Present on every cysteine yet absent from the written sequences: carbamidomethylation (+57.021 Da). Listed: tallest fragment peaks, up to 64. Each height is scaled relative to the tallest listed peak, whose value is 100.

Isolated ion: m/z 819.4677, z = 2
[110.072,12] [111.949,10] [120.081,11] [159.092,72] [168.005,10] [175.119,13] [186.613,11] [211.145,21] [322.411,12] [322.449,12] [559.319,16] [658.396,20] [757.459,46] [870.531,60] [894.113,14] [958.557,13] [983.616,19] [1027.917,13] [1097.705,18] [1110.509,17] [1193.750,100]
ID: EEWPLLIVVPSSLR (confident)
Modifications: none
Calculated monoisotopic mass: 1636.9188 Da
Error: +1.2 ppm
Bond coverage: 7 of 13
Protein: DNA annealing helicase and endonuclease ZRANB3 (ZRANB3, Q5FWF4)
Ions assigned: [(175.119, "y1 +R"), (559.319, "y5"), (658.396, "y6 +V"), (757.459, "y7 +V"), (870.531, "y8 +I"), (983.616, "y9 +L"), (1193.750, "y11 +PL"), (211.145, "PL internal"), (159.092, "immonium W")]

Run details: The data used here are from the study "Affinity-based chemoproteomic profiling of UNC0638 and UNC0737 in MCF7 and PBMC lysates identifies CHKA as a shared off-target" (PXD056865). Species of origin: Homo sapiens. The sample: strain: MCF7; material: whole cell lysate; extract: affinity pull-down on immobilised UNC0965 (biotinylated UNC0638). Protease: trypsin. Measured on Q Exactive. Fragments with a clear isotope pattern were recalculated as singly charged ions.